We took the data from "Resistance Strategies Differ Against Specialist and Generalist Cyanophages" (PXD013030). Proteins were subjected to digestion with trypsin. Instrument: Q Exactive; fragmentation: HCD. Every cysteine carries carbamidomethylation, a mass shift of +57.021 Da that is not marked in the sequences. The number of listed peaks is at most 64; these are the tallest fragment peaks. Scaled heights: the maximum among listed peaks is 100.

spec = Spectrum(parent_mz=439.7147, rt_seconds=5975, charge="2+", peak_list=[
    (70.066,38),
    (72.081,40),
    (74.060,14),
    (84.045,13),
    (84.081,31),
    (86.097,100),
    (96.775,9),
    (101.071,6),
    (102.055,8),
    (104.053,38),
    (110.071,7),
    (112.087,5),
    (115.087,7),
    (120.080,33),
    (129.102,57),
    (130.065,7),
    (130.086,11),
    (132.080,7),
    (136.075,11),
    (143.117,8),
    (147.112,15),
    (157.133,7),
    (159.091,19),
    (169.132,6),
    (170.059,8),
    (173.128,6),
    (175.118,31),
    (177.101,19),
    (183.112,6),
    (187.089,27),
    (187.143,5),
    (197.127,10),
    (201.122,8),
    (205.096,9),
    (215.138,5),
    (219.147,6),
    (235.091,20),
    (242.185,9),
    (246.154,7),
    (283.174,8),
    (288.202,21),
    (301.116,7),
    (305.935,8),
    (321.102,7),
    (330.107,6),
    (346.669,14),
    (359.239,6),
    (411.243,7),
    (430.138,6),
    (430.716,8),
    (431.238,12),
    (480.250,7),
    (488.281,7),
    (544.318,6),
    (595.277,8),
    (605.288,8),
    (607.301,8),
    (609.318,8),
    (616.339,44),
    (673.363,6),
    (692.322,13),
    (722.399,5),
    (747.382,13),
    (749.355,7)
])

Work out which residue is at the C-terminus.
The residue is arginine (R).

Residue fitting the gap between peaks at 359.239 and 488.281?
Observed 129.042, residue mass 129.043, matched to glutamate (E).

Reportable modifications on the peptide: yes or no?
No modifications to list.

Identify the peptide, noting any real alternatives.
1) MMGAEALR (near certain, 99%)

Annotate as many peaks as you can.
* 84.045 = imm. E-H2O
* 86.097 = imm. L/I
* 102.055 = imm. E
* 104.053 = imm. M
* 112.087 = imm. R-NH3
* 175.118 = y1
* 235.091 = a2
* 288.202 = y2
* 359.239 = y3
* 488.281 = y4
* 616.339 = y6
* 747.382 = y7

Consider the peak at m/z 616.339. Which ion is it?
mz=616.339; ion=y6; description=the last 6 residues (GAEALR), charge 1+

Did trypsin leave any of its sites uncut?
None present.